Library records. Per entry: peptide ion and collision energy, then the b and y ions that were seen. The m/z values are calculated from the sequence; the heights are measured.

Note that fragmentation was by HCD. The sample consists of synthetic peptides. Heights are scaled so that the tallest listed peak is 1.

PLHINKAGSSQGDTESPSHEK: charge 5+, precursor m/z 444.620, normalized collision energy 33
147.113	0.173 <y1>
211.144	0.173 <b2>
276.155	0.117 <y2>
288.169	0.055 <b5^2>
299.153	0.449 <y5^2>
342.669	0.317 <y6^2>
348.203	0.397 <b3>
413.214	0.371 <y3>
457.714	0.110 <y8^2>
459.761	0.123 <b9^2>
461.287	0.148 <b4>
500.246	0.432 <y4>
503.277	0.115 <b10^2>
543.739	0.079 <y10^2>
575.330	0.122 <b5>
597.299	1.000 <y5>
653.331	0.125 <b13^2>
684.331	0.802 <y6>
813.374	0.236 <y7>

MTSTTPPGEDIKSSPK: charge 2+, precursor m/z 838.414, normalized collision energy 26
233.095	0.063 <b2>
244.166	0.033 <y2>
418.230	0.023 <y4>
421.175	0.034 <b4>
522.223	0.097 <b5>
529.280	0.009 <y10^2>
546.325	0.014 <y5>
577.806	0.585 <y11^2>
628.330	0.060 <y12^2>
659.409	0.015 <y6>
678.854	0.026 <y13^2>
722.370	0.085 <y14^2>
772.894	0.021 <y15^2>
774.436	0.014 <y7>
960.500	0.034 <y9>
1057.552	0.115 <y10>
1154.605	1.000 <y11>
1255.653	0.073 <y12>
1356.701	0.009 <y13>
1443.733	0.015 <y14>

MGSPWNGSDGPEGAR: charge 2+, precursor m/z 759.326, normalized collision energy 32
175.119	0.102 <y1>
189.069	0.083 <b2>
276.101	0.145 <b3>
303.178	0.168 <y3>
373.154	0.054 <b4>
529.273	0.055 <y5>
559.233	0.051 <b5>
586.294	0.763 <y6>
621.779	0.766 <y12^2>
665.295	0.061 <y13^2>
673.276	0.037 <b6>
701.321	0.141 <y7>
788.353	0.180 <y8>
845.375	0.691 <y9>
959.418	1.000 <y10>
1145.497	0.309 <y11>
1242.550	0.191 <y12>

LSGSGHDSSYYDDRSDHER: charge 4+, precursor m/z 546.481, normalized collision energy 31
175.119	0.033 <y1>
186.087	0.009 <y4^3>
201.123	0.077 <b2>
258.145	0.009 <b3>
398.171	0.015 <y9^3>
400.194	0.025 <y6^2>
441.220	0.071 <y3>
457.707	0.244 <y7^2>
496.209	0.009 <b10^2>
515.221	0.022 <y8^2>
594.575	0.062 <y14^3>
596.753	0.043 <y9^2>
613.582	0.068 <y15^3>
642.593	0.043 <y16^3>
661.600	0.494 <y17^3>
678.284	0.028 <y10^2>
690.611	1.000 <y18^3>
721.800	0.030 <y11^2>
765.316	0.062 <y12^2>
822.830	0.104 <y13^2>
891.359	0.016 <y14^2>
919.870	0.013 <y15^2>

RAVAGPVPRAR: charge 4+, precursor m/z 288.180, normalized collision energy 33
175.119	0.625 <y1>
228.146	0.856 <b2>
232.482	0.075 <y6^3>
246.156	0.090 <y2>
250.159	0.473 <y4^2>
299.693	0.167 <y5^2>
327.214	1.000 <b3>
348.219	0.326 <y6^2>
376.730	0.595 <y7^2>
398.251	0.187 <b4>
412.248	0.240 <y8^2>
455.272	0.092 <b5>
499.310	0.390 <y4>

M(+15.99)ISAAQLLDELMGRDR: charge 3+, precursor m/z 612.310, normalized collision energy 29
175.119	0.070 <y1>
261.127	0.071 <b2>
348.159	0.031 <b3>
438.721	0.050 <y7^2>
496.235	0.009 <y8^2>
552.777	0.054 <y9^2>
609.319	0.061 <y10^2>
673.348	0.065 <y11^2>
708.867	0.132 <y12^2>
744.385	0.165 <y13^2>
747.393	0.007 <y6>
773.392	0.005 <b14^2>
787.901	1.000 <y14^2>
844.443	0.094 <y15^2>
844.460	0.094 <b8>
876.436	0.021 <y7>
1104.547	0.053 <y9>

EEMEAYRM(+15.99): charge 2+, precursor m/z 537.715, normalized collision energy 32
166.053	0.084 <y1>
259.092	0.390 <b2>
322.154	0.221 <y2>
390.133	0.034 <b3>
408.673	0.051 <y6^2>
485.218	0.517 <y3>
519.176	0.012 <b4>
556.255	1.000 <y4>
685.297	0.768 <y5>
816.338	0.517 <y6>
909.377	0.018 <b7>
945.380	0.031 <y7>

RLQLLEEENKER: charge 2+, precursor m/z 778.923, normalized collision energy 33
175.119	1.000 <y1>
270.192	0.074 <b2>
304.162	0.085 <y2>
398.251	0.075 <b3>
432.257	0.072 <y3>
511.335	0.064 <b4>
546.299	0.344 <y4>
624.419	0.131 <b5>
644.331	0.029 <y10^2>
675.342	0.243 <y5>
691.867	0.148 <b11^2>
700.873	0.093 <y11^2>
753.462	0.240 <b6>
804.385	0.269 <y6>
882.504	0.269 <b7>
933.427	0.088 <y7>
1011.547	0.288 <b8>
1046.511	0.190 <y8>
1125.590	0.151 <b9>
1159.595	0.120 <y9>
1253.685	0.111 <b10>
1287.654	0.121 <y10>
1382.727	0.302 <b11>
1400.738	0.237 <y11>

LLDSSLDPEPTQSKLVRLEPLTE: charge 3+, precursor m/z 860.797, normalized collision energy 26
148.060	0.055 <y1>
227.175	0.292 <b2>
249.108	0.121 <y2>
342.202	0.165 <b3>
429.234	0.060 <b4>
429.240	0.060 <y7^2>
459.245	0.121 <y4>
516.266	0.081 <b5>
588.288	0.008 <y5>
599.364	0.003 <y10^2>
629.350	0.038 <b6>
642.880	0.005 <y11^2>
701.372	0.004 <y6>
706.909	0.003 <y12^2>
744.377	0.126 <b7>
805.959	0.180 <y14^2>
857.473	0.025 <y7>
862.459	0.003 <b16^2>
870.481	0.017 <y15^2>
919.007	1.000 <y16^2>
940.510	0.004 <b17^2>
956.541	0.019 <y8>
970.473	0.016 <b9>
976.520	0.357 <y17^2>
997.052	0.010 <b18^2>
1033.062	0.205 <y18^2>
1061.573	0.046 <b19^2>
1069.625	0.024 <y9>
1076.578	0.160 <y19^2>
1110.099	0.006 <b20^2>
1120.094	0.183 <y20^2>
1166.642	0.054 <b21^2>
1177.608	0.547 <y21^2>
1197.720	0.006 <y10>
1217.165	0.016 <b22^2>
1234.150	0.043 <y22^2>
1284.752	0.014 <y11>
1412.811	0.003 <y12>
1610.911	0.020 <y14>
1837.007	0.007 <y16>